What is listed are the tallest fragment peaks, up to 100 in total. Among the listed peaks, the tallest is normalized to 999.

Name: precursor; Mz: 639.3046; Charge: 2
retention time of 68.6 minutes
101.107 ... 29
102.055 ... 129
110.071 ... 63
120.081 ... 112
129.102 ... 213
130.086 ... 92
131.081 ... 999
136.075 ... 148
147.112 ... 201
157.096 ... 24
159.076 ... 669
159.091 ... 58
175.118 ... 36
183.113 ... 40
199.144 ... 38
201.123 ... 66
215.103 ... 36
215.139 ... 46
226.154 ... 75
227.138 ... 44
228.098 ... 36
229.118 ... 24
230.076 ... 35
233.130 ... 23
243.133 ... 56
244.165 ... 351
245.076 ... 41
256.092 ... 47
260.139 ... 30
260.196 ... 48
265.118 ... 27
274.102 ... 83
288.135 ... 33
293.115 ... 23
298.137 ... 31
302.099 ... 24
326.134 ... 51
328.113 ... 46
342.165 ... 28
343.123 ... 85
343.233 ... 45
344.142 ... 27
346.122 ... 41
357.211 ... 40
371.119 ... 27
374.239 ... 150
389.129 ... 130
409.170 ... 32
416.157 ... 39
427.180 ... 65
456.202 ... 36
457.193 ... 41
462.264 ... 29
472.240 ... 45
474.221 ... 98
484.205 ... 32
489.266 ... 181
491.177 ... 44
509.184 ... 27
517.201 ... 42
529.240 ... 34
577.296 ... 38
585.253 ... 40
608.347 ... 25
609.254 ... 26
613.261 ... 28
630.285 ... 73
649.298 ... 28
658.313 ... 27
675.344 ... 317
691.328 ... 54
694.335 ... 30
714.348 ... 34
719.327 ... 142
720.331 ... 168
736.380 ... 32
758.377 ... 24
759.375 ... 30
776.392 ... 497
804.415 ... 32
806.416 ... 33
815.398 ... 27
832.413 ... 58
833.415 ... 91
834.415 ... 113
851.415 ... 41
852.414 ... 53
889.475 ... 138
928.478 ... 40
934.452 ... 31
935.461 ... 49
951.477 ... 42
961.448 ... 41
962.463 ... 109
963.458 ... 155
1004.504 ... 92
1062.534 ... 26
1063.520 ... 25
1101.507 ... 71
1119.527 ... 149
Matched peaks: 131.081 a2; 159.076 b2; 776.392 y6; 675.344 y5; 129.102 y1-H2O; 147.112 y1; 489.266 y4; 374.239 y3; 1119.527 y9; 889.475 y7; 389.129 b4; 130.086 y1-NH3; 1004.504 y8; 274.102 b3; 1101.507 y9-H2O; 201.123 internal DL-CO; 159.091 W immonium; 326.134 internal S(+27.99)DL-H2O; 260.196 y2; 256.092 b3-H2O; 215.139 internal LT; 472.240 y4-NH3; 517.201 internal TWDN; 357.211 y3-NH3; 585.253 b6-H2O; 416.157 internal WDN; 230.076 internal DN; 529.240 internal WDNL; 288.135 internal TW; 484.205 b5-H2O; 260.139 internal TW-CO; 101.107 K immonium; 658.313 y5-NH3; 344.142 internal S(+27.99)DL; 371.119 b4-H2O; 229.118 internal DL; 302.099 internal AS(+27.99)D; 758.377 y6-H2O
ID: SAS(+27.99)DLTWDNLK (good)
Modified residues: formylation on S3 | Matched intensity: 57% | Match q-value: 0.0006

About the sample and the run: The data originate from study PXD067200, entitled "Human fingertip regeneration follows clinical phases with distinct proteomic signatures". The sample was prepared from Homo sapiens. Recorded for this sample: material: wound fluid; clinical group: fingertip amputation wound; treatment: silicone finger cap. The proteins underwent trypsin digestion. Analysis was carried out on Q Exactive HF.